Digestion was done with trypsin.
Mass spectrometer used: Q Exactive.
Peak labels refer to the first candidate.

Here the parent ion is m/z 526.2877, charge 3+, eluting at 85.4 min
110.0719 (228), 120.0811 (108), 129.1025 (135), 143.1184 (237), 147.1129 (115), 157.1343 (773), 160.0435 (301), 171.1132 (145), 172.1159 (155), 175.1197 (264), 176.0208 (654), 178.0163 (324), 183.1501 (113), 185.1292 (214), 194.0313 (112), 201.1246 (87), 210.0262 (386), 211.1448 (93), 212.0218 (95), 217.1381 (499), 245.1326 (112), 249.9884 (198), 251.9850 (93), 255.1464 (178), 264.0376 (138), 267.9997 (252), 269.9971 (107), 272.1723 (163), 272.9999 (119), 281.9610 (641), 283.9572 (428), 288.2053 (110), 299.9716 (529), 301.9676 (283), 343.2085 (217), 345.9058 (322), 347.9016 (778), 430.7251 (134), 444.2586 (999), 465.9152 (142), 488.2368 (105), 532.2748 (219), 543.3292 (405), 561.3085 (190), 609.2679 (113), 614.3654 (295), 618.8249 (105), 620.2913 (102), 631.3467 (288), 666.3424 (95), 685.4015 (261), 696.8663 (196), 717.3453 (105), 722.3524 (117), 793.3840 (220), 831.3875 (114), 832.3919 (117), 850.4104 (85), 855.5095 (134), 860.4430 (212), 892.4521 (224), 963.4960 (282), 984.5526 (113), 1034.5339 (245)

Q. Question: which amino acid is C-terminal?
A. Arginine, R.

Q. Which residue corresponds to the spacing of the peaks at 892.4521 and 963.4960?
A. That is a gap of 71.0439, so it matches alanine (A) (residue mass 71.0371).

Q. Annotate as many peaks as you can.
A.
Imm-H	110.0719
a2	157.1343
y1	175.1197
b2	185.1292
y2-NH3	255.1464
y2	272.1723
y3	343.2085
y4	444.2586
y5	543.3292
y11²⁺	561.3085
y6	614.3654
y7	685.4015
y14²⁺	696.8663
b7	722.3524
b8	793.3840
y9	855.5095
b9	892.4521
b10	963.4960
y10	984.5526
b11	1034.5339

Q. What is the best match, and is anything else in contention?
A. AIDGVHEAVAAVTAPR
Reliability: confident

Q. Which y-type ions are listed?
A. y1, y2, y3, y4, y5, y6, y7, y9, y10, y11 and y14.

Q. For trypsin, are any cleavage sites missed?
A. Missed cleavages: none.

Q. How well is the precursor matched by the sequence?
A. By calculation the m/z is 526.2862, which means an error of +2.8 ppm.

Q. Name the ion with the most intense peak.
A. m/z 444.2586 represents y4, namely the last 4 residues (TAPR), charge 1+.